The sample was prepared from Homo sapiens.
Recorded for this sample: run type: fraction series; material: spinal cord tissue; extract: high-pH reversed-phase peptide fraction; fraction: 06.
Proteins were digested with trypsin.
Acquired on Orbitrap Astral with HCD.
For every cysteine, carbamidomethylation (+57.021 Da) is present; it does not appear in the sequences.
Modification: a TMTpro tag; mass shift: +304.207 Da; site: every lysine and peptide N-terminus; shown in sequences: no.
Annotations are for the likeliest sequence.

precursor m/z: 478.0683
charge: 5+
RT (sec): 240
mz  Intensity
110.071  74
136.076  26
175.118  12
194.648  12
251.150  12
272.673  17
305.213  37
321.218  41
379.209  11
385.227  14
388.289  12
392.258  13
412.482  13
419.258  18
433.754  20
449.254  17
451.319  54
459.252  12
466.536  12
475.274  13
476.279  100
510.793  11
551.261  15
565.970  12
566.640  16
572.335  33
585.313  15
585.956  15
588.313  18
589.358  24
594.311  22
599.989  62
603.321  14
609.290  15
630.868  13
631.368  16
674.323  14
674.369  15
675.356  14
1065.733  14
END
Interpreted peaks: y1 (451.32); y9^2 (675.36); y13^3 (599.99); b1 (419.26); b2 (476.28); b3 (589.36); b14^3 (603.32); b2-NH3 (459.25); b3-NH3 (572.34); b7-NH3^2 (510.79); b10-H2O^2 (630.87); b10-NH3^2 (631.37); LH internal (251.15); HVAA internal (379.21); immonium H (110.07); immonium Y (136.08); cleaved tag (305.21)
Call: NGLTPLHVAAHYDNQK
Chance of being right: 0.90
PTMs: only the fixed ones
Theoretical neutral mass: 2385.3050 Da
From protein: Ankyrin-2 (ANK2, Q01484)
Position in protein: 595-610
Protein's organism: Homo sapiens
Observed mass: 2385.305 Da
Residues whose order the peaks leave open: T4-H7, V8-N14